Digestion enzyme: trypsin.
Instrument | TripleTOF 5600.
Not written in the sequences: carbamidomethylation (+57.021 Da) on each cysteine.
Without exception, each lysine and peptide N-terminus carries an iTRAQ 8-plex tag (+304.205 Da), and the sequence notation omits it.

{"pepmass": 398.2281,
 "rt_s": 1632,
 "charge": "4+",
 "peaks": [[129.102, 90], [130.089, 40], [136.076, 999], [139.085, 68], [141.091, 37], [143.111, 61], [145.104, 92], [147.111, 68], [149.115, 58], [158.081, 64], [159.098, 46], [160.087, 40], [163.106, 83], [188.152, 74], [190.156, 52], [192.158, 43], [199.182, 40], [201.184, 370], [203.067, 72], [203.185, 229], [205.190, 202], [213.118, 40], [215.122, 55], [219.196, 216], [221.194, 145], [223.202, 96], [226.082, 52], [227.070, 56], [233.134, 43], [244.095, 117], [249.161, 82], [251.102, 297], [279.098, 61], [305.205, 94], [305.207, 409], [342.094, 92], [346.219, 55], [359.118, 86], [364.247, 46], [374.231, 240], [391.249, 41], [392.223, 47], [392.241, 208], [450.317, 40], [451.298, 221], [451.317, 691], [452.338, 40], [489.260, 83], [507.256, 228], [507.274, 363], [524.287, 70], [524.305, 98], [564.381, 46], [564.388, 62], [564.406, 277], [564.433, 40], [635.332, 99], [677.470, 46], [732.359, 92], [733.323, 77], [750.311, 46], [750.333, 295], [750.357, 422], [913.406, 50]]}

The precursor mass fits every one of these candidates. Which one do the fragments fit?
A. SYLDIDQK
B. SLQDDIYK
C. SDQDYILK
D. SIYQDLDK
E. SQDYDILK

It's C: SDQDYILK.

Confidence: 99%
Ions assigned: 136.076 [Y immonium], 451.317 [y1], 750.357 [b4], 507.274 [b2], 564.406 [y2], 392.241 [b1], 635.332 [b3], 732.359 [b4-H2O], 359.118 [internal DQD], 489.260 [b2-H2O], 733.323 [b4-NH3], 913.406 [b5], 364.247 [a1]